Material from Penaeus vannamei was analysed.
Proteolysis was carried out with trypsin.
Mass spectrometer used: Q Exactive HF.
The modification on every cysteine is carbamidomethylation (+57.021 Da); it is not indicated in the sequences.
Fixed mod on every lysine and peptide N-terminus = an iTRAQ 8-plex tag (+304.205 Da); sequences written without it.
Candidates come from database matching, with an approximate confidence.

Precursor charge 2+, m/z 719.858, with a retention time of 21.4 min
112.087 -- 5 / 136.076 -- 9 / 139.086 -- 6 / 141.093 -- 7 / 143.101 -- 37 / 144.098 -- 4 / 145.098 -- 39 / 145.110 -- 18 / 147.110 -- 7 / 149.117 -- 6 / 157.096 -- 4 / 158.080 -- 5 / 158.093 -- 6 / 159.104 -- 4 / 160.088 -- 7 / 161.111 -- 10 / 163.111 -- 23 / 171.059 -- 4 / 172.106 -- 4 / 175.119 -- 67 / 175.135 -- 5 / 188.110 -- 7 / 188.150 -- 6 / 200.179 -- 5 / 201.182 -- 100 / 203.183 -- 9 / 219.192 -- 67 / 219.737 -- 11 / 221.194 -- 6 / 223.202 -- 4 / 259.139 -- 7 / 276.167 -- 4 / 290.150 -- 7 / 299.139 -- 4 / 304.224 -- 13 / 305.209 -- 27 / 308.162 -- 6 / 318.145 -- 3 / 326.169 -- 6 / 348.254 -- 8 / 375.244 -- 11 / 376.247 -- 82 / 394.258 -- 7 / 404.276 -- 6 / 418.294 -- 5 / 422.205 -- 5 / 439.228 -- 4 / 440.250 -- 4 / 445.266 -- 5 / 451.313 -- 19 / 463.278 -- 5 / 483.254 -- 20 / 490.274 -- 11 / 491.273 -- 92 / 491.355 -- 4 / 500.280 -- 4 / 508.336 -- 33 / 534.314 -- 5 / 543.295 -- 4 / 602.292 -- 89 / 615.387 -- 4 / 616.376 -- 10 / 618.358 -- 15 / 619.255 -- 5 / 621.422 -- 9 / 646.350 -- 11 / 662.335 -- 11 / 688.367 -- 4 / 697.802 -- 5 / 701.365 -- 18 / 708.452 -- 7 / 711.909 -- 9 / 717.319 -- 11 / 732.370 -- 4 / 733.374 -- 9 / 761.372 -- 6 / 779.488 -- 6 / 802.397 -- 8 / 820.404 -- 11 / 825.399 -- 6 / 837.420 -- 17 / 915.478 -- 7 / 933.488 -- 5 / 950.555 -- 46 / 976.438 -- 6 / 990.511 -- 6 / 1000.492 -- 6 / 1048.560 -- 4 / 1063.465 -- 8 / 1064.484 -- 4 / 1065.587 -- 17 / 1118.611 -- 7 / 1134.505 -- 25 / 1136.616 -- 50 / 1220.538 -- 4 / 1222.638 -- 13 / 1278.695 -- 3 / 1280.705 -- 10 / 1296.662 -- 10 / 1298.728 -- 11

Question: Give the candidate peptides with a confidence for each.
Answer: ASASTN[+0.9840]YYTR
Match confidence: 99%
Not ruled out: none in contention

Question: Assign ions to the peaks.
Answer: 112.087 R-NH3 immonium; 136.076 Y immonium; 158.093 y1-NH3; 175.119 y1; 259.139 y2-NH3; 276.167 y2; 348.254 a1; 376.247 b1; 422.205 y3-NH3; 439.228 y3; 445.266 b2-H2O; 463.278 b2; 534.314 b3; 602.292 y4; 717.319 y5; 820.404 b6-NH3; 837.420 b6; 976.438 y8; 1000.492 b7; 1063.465 y9

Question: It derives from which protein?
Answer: Pyruvate dehydrogenase E1 component subunit alpha (C7M84_005496, A0A3R7SUP0), residues 239 to 248.